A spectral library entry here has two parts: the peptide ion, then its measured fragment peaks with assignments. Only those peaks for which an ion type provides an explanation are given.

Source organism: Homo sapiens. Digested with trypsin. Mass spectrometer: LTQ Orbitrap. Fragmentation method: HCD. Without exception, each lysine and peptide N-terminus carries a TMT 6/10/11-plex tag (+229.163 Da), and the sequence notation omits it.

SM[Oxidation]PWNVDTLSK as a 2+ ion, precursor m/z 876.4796
[230.170,100] = tag ion, [289.207,15] = a1, [317.203,22] = b1,
[376.276,25] = y1, [398.183,5] = int(PWN), [400.240,17] = b2-64,
[463.308,19] = y2, [464.238,8] = b2, [497.251,4] = int(PWNV),
[576.388,10] = y3, [612.280,3] = int(PWNVD), [677.440,26] = y4,
[683.373,5] = b4-64, [792.464,15] = y5, [797.413,13] = b5-64,
[844.474,43] = precursor-64^2, [861.415,3] = b5, [891.539,10] = y6,
[896.487,4] = b6-64, [988.554,4] = y7-17, [1005.578,11] = y7,
[1011.509,13] = b7-64, [1112.562,3] = b8-64, [1225.642,5] = b9-64,
[1288.712,13] = y9, [1371.746,5] = y10-64
Estimated probability: 0.90

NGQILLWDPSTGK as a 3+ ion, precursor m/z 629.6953
[157.097,5] = int(PS-28), [159.092,25] = imm. W, [167.082,3] = int(PS-18),
[185.092,5] = int(PS), [230.170,100] = tag ion, [302.114,3] = int(WD),
[344.212,3] = b1, [359.718,2] = y5^2, [376.276,11] = y1,
[401.236,4] = b2, [433.298,18] = y2, [501.295,6] = a3,
[529.294,37] = b3, [534.346,16] = y3, [614.382,11] = a4,
[621.377,17] = y4, [642.378,39] = b4, [700.419,2] = y5-18,
[718.430,27] = y5, [727.467,4] = a5, [755.462,28] = b5,
[833.457,3] = y6, [840.551,1] = a6, [868.548,9] = b6,
[1169.650,2] = b8
Estimated probability: 0.99

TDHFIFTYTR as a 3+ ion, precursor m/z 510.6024
[110.071,54] = imm. H, [112.087,3] = imm. R-17, [120.081,100] = imm. F,
[136.076,10] = imm. Y, [158.092,6] = y1-17, [175.119,19] = y1,
[221.129,2] = int(FT-28), [230.170,11] = tag ion, [231.113,2] = int(FT-18),
[233.165,7] = int(FI-28), [237.124,4] = int(TY-28), [249.124,2] = int(FT),
[259.141,8] = y2-17, [261.160,4] = int(FI), [265.118,5] = int(TY),
[276.166,3] = y2, [292.156,21] = b3^2, [331.218,3] = b1,
[362.208,1] = int(IFT), [365.691,3] = b4^2, [422.203,5] = y3-17,
[439.231,4] = y3, [446.245,66] = b2, [523.251,2] = y4-17,
[540.278,9] = y4, [555.309,12] = a3, [565.296,3] = b3-18,
[583.304,38] = b3, [669.337,3] = y5-18, [670.322,2] = y5-17,
[687.346,22] = y5, [702.377,2] = a4, [730.372,3] = b4,
[800.430,9] = y6, [947.498,2] = y7
Estimated probability: 0.99

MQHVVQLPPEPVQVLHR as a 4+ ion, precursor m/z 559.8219
[110.071,100] = imm. H, [112.087,7] = imm. R-17, [158.092,9] = y1-17,
[169.134,21] = int(PV-28), [175.119,36] = y1, [195.113,11] = int(PP),
[197.129,8] = int(PV), [227.103,9] = int(PE), [228.135,9] = int(VQ),
[230.171,70] = tag ion, [251.151,5] = int(LH), [295.152,7] = y2-17,
[312.179,9] = y2, [313.668,39] = b3^2, [324.156,28] = int(PPE),
[325.188,8] = int(PVQ), [363.202,35] = b4^2, [412.737,23] = b5^2,
[425.262,14] = y3, [476.766,73] = b6^2, [489.271,17] = b2,
[524.331,14] = y4, [533.309,26] = b7^2, [586.333,4] = y10^2,
[598.335,6] = a3, [626.329,31] = b3, [635.364,9] = y5-17,
[652.389,29] = y5, [725.397,15] = b4, [751.459,10] = y6,
[824.466,13] = b5, [848.511,22] = y7, [952.525,11] = b6,
[1065.609,9] = b7
Estimated probability: 0.99

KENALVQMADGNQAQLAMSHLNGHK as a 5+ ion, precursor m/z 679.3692
[110.071,26] = imm. H, [172.072,4] = int(GN), [197.103,3] = int(SH-28),
[200.103,9] = int(QA), [203.085,3] = int(MA), [225.099,6] = int(SH),
[228.135,4] = int(VQ), [230.171,29] = tag ion, [242.151,3] = int(QL),
[313.187,5] = int(AQL), [376.276,28] = y1, [415.762,7] = b3^2,
[451.280,31] = b4^2, [467.775,10] = y6^2, [507.822,72] = b5^2,
[511.291,9] = y7^2, [513.335,11] = y2, [557.356,60] = b6^2,
[570.356,18] = y3, [576.811,7] = y8^2, [612.330,14] = y9^2,
[621.385,100] = b7^2, [667.372,4] = y4-17, [668.873,17] = y10^2,
[684.400,28] = y4, [686.905,21] = b8^2, [722.425,15] = b9^2,
[723.892,5] = y11-18^2, [724.390,13] = y11-17^2, [732.902,6] = y11^2,
[768.420,8] = y12^2, [779.937,15] = b10^2, [797.484,18] = y5,
[808.450,9] = b11^2, [865.469,5] = b12^2, [901.556,3] = b4,
[934.546,7] = y6, [1014.637,8] = b5, [1021.576,7] = y7,
[1113.706,9] = b6, [1152.618,4] = y8, [1223.653,3] = y9
Estimated probability: 0.99